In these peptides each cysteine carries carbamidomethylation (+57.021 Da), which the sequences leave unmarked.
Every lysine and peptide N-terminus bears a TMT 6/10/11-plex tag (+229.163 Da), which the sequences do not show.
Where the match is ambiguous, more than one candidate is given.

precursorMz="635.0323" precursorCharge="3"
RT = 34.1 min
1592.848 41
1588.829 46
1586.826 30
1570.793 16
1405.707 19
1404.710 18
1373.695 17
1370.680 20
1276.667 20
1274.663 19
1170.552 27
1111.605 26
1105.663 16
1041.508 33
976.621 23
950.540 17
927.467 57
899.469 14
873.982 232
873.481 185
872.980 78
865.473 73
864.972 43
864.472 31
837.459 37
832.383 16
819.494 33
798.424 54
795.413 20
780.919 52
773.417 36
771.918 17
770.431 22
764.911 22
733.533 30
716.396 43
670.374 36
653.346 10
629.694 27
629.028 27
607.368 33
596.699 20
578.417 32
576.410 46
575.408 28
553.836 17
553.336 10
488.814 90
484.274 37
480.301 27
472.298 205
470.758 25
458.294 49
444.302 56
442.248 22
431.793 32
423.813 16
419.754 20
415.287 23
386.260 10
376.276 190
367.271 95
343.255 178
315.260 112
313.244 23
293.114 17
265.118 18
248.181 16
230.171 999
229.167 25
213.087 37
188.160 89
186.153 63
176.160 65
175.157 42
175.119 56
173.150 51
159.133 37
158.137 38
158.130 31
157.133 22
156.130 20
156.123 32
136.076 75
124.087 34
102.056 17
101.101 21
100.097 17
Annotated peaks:
* 376.276 = y1 +K
* 733.533 = y2 +K
* 367.271 = y2^2
* 431.793 = y3^2 +E
* 976.621 = y4 +N
* 488.814 = y4^2
* 1105.663 = y5 +E
* 553.336 = y5^2
* 716.396 = y7^2 +YY
* 780.919 = y8^2 +E
* 343.255 = b1 +L
* 472.298 = b2 +E
* 798.424 = b4 +YY
* 927.467 = b5 +E
* 1041.508 = b6 +N
* 1170.552 = b7 +E
* 480.301 = y4-NH3^2
* 771.918 = y8-H2O^2
* 315.260 = a1
* 444.302 = a2
* 607.368 = a3
* 770.431 = a4
* 899.469 = a5
* 629.028 = p-H2O^3
* 102.056 = imm. E
* 136.076 = imm. Y
* 230.171 = tag ion
Match: LEYYENEKK
How sure: 0.99
Chemical formula: C79[13C]12H142N15[15N]3O25; Calculated mass: 1902.0707 Da; Mass error: +2.3 ppm; Matched intensity: 53%; Backbone bonds with an ion: 7 of 8; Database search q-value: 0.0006; Protein match: Insulin receptor substrate 1 (Irs1, P35569); Position in protein: 44-52; Taxon: Mus musculus

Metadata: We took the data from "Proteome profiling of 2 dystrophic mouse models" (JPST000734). This sample is of Mus musculus origin. Sample conditions: strain: C57BL/6 background; material: tibialis anterior muscle; health: mixed: healthy and Duchenne muscular dystrophy models; time: 16 weeks of age; multiplexed genotypes: wild type, mdx, mdx52 (3 mice each); fraction: IEF fraction 72. The enzyme used for digestion was trypsin. For these measurements the instrument was Q Exactive and fragmentation was done by HCD.